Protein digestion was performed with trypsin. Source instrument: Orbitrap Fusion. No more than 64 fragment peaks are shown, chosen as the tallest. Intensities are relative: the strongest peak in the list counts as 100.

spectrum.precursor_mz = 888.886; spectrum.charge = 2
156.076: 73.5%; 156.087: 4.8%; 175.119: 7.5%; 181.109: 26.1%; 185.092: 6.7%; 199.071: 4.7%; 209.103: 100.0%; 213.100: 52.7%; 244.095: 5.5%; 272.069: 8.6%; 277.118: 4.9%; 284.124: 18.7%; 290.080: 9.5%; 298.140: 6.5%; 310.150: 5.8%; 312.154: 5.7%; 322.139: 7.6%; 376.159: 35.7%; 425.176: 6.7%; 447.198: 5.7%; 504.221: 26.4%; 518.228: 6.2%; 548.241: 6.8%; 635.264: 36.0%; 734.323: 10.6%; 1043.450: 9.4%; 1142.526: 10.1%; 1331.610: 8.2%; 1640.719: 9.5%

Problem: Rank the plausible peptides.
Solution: HATDTSADMLVMGAYGH (near certain)

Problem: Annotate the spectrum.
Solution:
m/z 209.10: b2+
m/z 156.08: y1+
m/z 213.10: y2+
m/z 635.26: y6+
m/z 376.16: y3+
m/z 504.22: y5+
m/z 181.11: a2+
m/z 734.32: y7+
m/z 1142.53: b11+
m/z 1043.45: b10+
m/z 425.18: b4+
m/z 310.15: b3+
m/z 447.20: y4+